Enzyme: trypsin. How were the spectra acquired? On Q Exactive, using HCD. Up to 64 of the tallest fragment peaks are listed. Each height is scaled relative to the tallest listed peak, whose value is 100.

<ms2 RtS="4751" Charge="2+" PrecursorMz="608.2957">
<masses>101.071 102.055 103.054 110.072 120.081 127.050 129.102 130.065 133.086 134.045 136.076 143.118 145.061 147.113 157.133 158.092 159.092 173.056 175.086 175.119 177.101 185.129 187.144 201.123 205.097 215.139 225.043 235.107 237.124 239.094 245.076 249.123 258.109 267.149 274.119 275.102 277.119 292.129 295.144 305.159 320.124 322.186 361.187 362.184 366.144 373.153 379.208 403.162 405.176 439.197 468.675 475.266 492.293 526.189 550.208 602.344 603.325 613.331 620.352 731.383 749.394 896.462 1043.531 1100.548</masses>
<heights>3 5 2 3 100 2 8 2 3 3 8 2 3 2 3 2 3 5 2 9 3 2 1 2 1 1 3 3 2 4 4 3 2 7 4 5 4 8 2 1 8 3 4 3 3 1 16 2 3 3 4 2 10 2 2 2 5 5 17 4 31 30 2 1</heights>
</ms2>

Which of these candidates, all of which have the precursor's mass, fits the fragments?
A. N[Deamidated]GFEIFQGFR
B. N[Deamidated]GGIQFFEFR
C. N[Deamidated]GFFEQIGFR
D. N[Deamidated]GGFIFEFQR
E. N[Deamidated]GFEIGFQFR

It is C, N[Deamidated]GFFEQIGFR.

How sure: 99%
Assignments: 101.071 [Q immonium] | 102.055 [E immonium] | 120.081 [F immonium] | 145.061 [a2] | 158.092 [y1-NH3] | 173.056 [b2] | 175.119 [y1] | 177.101 [int(GF-CO)] | 205.097 [int(GF)] | 249.123 [int(FE-CO)] | 258.109 [int(EQ)] | 267.149 [int(FF-CO)] | 277.119 [int(FE)] | 292.129 [a3] | 295.144 [int(FF)] | 305.159 [y2-NH3] | 320.124 [b3] | 322.186 [y2] | 362.184 [y3-NH3] | 379.208 [y3] | 405.176 [int(FEQ)] | 475.266 [y4-NH3] | 492.293 [y4] | 603.325 [y5-NH3] | 620.352 [y5] | 731.383 [y6-H2O] | 749.394 [y6] | 896.462 [y7] | 1043.531 [y8] | 1100.548 [y9]